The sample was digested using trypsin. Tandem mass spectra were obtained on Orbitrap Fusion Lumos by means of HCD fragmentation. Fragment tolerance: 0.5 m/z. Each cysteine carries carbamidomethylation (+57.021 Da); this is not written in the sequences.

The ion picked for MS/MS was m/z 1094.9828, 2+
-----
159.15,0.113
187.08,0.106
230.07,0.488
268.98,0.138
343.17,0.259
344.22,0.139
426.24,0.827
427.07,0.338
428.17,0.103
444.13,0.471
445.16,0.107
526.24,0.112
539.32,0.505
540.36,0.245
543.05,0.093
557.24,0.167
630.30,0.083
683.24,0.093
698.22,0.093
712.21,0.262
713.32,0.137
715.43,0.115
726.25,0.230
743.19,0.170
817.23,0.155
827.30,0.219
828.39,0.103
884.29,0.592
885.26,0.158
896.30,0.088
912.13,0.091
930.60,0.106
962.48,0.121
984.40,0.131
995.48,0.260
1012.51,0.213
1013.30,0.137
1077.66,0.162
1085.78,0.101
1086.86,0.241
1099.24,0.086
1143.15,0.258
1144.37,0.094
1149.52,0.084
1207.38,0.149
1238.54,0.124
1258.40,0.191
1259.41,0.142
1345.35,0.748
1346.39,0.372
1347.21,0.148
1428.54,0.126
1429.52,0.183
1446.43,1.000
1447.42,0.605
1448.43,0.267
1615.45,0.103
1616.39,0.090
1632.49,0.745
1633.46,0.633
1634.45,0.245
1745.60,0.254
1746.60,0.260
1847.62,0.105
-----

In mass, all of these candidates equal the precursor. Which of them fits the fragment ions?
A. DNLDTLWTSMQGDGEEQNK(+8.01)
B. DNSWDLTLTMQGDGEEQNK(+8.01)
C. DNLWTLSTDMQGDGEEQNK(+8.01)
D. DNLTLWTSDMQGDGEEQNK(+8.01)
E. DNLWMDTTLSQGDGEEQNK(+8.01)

D fits best.

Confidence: near certain, 99%
Marked peaks:
| m/z | ion |
|---|---|
| 1446.43 | y13 |
| 426.24 | b4-H2O |
| 1345.35 | y12 |
| 1632.49 | y14 |
| 1633.46 | y14 isotope |
| 1447.42 | y13 isotope |
| 884.29 | y8 |
| 539.32 | b5-H2O |
| 230.07 | b2 |
| 444.13 | b4 |
| 1346.39 | y12 isotope |
| 712.21 | y6 |
| 1746.60 | y15 isotope |
| 343.17 | b3 |
| 1143.15 | y10 |
| 1745.60 | y15 |
| 540.36 | b5-H2O isotope |
| 726.25 | b6-NH3 |
| 827.30 | y7 or b7-NH3 |
| 1012.51 | y9 |
| 1258.40 | y11 |
| 1429.52 | y13-NH3 |
| 743.19 | b6 |
| 557.24 | b5 |
| 885.26 | y8 isotope |
| 1259.41 | y11 isotope |
| 268.98 | y2 |
| 713.32 | y6 isotope |
| 1428.54 | y13-H2O |
| 159.15 | Imm-W |
| 526.24 | y4 |
| 445.16 | b4 isotope |
| 1615.45 | y14-NH3 |
| 1085.78 | precursor-H2O(2+) |
| 1616.39 | y14-NH3 isotope |